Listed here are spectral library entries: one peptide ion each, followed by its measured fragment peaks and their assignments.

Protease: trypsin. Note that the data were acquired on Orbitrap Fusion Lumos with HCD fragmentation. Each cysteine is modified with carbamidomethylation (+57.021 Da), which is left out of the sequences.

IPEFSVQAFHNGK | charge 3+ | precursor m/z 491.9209
101.071 15 imm. Q
110.072 21 imm. H
120.081 77 imm. F
129.103 77 y1-H2O
130.087 12 y1-NH3
134.045 52
136.076 59
143.119 12
147.113 21 y1
157.134 17
159.113 41
173.129 16
175.120 18
183.150 14 a2
185.166 14
187.109 31 y2-NH3
187.145 12
189.139 12
197.129 13
199.108 35
199.181 23
201.124 18
207.114 62
215.140 22
217.135 10
227.104 53
233.114 45
233.166 13
235.109 23
249.124 13
262.120 18
292.167 16
318.179 25 y3
361.189 12
374.173 22 internal-PEF
375.204 11
403.734 12
412.739 14
421.258 20
443.194 11
448.554 11
454.229 65 y12^3
461.205 17 internal-PEFS
542.263 13
560.275 12 internal-PEFSV
567.791 21 y10^2
590.331 11
602.307 28 y5
623.307 11 y11-H2O^2
632.312 14 y11^2
666.364 34
673.344 47
680.838 40 y12^2
735.385 65
752.385 35
753.395 100
766.430 11
767.428 19
768.428 19
784.378 18
801.405 22
852.463 19
987.503 15 y9
1134.571 12 y10
Assignment confidence: 99%

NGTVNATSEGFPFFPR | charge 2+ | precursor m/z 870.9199
101.071 18
110.072 40
120.081 78 imm. F
126.092 19
129.103 100
130.087 23
133.044 16
136.076 96
143.118 27
147.113 40
157.134 23
159.092 44
169.098 21
171.113 19
171.150 17
172.072 20 b2
173.129 18
173.455 32
175.119 51 y1
183.150 18
185.165 96
186.088 18
187.145 28
197.129 19
199.181 20
200.140 17
201.124 24
204.135 16
213.160 51
215.140 27
217.083 17
228.135 30
230.078 31
240.135 25 internal-GTV-H2O
255.110 80 b3-H2O
258.146 24 internal-GTV
272.173 60 y2
273.121 40 b3
276.135 18
343.163 18
344.122 17
354.179 29 b4-H2O
540.246 16 b6-NH3
663.365 85 y5
736.388 30
771.899 17
772.399 19
846.423 18
867.455 46 y7
873.451 46
922.458 19
931.473 17
931.976 31
964.444 17
972.511 17
996.499 29 y8
1073.563 19
1083.533 57 y9
1174.612 26
1184.581 65 y10
1255.615 29 y11
1305.652 21
1306.649 22
1369.662 53 y12
Assignment confidence: 99%